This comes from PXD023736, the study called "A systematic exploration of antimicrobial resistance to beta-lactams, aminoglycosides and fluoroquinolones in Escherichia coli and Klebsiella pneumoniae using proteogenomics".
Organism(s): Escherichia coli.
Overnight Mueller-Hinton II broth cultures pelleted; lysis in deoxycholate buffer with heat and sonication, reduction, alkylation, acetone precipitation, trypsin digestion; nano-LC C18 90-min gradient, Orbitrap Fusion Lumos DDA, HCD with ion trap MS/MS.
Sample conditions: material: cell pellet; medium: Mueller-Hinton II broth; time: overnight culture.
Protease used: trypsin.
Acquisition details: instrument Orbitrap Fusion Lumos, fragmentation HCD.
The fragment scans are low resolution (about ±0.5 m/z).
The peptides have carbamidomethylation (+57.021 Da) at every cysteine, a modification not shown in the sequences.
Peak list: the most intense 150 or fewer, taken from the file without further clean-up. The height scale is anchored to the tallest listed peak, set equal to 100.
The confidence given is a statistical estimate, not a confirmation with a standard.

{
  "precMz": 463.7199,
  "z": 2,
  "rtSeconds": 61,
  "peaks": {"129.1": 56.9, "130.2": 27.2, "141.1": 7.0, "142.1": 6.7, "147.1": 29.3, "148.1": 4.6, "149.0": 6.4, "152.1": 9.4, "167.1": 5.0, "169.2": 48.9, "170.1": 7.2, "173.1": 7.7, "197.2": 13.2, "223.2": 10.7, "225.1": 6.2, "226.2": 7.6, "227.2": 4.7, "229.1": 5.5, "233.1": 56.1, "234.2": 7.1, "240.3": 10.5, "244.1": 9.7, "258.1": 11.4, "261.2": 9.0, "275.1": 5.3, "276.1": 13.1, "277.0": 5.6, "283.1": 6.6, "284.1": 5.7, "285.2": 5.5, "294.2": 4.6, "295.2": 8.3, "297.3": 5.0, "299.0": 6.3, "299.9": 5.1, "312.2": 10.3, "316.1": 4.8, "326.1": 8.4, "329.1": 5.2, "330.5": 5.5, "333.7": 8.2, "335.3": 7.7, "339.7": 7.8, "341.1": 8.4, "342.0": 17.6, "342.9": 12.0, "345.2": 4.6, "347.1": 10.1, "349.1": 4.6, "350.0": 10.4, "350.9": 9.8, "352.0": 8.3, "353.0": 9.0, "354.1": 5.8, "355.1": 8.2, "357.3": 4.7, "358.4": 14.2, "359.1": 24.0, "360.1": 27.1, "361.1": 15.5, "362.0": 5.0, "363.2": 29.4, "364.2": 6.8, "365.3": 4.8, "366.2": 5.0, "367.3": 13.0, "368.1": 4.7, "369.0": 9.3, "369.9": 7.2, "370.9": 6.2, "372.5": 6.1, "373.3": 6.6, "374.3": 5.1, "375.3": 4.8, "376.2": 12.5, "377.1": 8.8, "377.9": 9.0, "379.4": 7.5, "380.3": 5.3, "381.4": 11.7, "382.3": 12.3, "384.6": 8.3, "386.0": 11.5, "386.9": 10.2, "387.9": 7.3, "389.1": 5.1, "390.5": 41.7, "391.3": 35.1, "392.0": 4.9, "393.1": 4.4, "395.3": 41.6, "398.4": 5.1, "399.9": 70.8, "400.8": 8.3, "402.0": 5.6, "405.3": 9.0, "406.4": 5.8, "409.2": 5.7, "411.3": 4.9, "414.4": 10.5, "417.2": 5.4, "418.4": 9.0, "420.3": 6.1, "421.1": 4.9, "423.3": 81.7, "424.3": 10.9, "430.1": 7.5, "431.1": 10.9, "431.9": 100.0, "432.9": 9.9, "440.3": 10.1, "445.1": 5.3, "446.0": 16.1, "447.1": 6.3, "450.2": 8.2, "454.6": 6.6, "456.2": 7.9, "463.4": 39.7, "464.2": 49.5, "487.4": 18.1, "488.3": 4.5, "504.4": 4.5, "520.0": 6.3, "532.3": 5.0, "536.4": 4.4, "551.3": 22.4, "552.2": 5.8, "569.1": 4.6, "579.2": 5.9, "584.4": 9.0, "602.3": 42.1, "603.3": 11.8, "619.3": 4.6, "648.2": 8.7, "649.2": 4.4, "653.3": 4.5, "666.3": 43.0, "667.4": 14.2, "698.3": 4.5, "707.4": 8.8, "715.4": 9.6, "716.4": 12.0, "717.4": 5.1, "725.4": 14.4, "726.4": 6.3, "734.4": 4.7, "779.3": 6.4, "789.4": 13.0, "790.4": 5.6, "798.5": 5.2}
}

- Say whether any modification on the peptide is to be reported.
  Yes, specifically oxidation on M1 and oxidation on M5.

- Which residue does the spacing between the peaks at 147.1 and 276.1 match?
  A difference of 129.0 is observed; it matches glutamate (E), residue mass 129.0.

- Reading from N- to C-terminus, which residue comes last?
  K (lysine).

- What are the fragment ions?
  y1 +K: 147.1
y2 +E: 276.1
y3 +M[+15.9949]: 423.3
y4 +K: 551.3
y5 +D: 666.3
y6^2+ +L: 390.5
b2 +M[+15.9949]L: 261.2
b3 +D: 376.2
b4 +K: 504.4
y1-18: 129.1
y3-18: 405.3
b4-17: 487.4
a2: 233.1
y3 isotope: 424.3
b4-17 isotope: 488.3
y4 isotope: 552.2
y5 isotope: 667.4

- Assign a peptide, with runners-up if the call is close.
  M[+15.9949]LDKM[+15.9949]EK
Estimated probability: 99%

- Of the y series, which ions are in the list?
  y1, y2, y3, y4, y5 and y6.

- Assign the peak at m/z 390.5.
  m/z: 390.5 | Ion: y6^2+ | Description: the last 6 residues (LDKMEK), charge 2+